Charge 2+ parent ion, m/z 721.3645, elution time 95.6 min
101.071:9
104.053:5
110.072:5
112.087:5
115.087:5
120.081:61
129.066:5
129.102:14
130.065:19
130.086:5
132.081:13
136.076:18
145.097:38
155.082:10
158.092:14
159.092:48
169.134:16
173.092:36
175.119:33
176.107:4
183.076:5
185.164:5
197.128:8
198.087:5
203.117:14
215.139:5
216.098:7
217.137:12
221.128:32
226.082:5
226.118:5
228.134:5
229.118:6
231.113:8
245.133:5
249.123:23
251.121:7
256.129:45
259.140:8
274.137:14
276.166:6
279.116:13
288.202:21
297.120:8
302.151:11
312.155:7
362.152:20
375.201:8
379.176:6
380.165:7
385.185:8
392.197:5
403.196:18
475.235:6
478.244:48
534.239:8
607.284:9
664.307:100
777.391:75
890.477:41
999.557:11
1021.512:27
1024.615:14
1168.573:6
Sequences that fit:
1. TATFMILGEVCTR (firm)
PTMs: none
Calculated mass: 1440.7105 Da
Error: +2.7 ppm
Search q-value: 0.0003
Protein match: Lipoyl synthase (lipA, A0A0B6AIQ5)
Location: 57-69
Residues whose order the peaks leave open: T1-A2
Peaks accounted for: 664.307 y6; 777.391 y7; 120.081 F immonium; 478.244 y4; 256.129 b3-H2O; 890.477 y8; 145.097 a2; 173.092 b2; 175.119 y1; 221.128 TF-CO internal; 1021.512 y9; 249.123 TF internal; 362.152 y3-NH3; 403.196 b4-H2O; 274.137 b3; 158.092 y1-NH3; 279.116 FM internal; 217.137 MI-CO internal; 155.082 b2-H2O; 607.284 y5; 534.239 b5-H2O; 259.140 y2-NH3; 231.113 TF-H2O internal; 380.165 TFM internal; 251.121 FM-CO internal; 276.166 y2; 379.176 y3; 1168.573 y10; 229.118 EV internal; 104.053 M immonium; 392.197 FMI internal; 245.133 MI internal; 112.087 R-NH3 immonium

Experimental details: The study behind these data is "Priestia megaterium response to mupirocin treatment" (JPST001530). Sample from Priestia megaterium NBRC 15308 = ATCC 14581. The peptides result from digestion with trypsin. Data acquired on Q Exactive.